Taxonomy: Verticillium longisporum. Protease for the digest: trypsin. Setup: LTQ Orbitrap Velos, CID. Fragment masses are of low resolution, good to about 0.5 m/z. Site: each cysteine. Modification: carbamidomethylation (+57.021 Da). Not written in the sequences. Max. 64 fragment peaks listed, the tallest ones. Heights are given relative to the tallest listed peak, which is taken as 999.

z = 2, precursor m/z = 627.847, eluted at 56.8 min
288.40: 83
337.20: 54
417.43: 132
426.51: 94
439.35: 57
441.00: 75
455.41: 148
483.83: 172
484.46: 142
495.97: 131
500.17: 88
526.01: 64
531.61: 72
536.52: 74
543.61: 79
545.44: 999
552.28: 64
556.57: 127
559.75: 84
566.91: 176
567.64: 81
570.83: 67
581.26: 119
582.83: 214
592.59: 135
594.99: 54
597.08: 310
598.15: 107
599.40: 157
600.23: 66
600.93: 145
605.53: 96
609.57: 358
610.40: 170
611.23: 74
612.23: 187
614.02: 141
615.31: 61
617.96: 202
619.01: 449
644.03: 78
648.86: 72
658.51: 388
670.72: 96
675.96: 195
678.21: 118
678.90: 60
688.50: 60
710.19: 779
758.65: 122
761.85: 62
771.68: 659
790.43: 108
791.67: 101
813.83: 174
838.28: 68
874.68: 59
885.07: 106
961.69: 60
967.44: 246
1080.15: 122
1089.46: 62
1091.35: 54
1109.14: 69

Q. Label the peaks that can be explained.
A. y2 +LR = 288.40; y3 +E = 417.43; y4 +Q = 545.44; y5 +L = 658.51; y6 +L = 771.68; b4 = 484.46; b8 = 967.44; parent-H2O(2+) = 619.01

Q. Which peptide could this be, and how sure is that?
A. (pyro)-QCVILLQELR
Estimated probability: 99%

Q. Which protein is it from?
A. chitinase (HYQ45_015700, A0A8I2Z826), residues 484 to 493; it is shared, with other genes numbering 4.

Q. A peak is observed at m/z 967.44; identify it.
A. The peak at m/z 967.44 is assigned to b8, which represents the first 8 residues (QCVILLQE), charge 1+.

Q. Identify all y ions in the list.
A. y2, y3, y4, y5 and y6.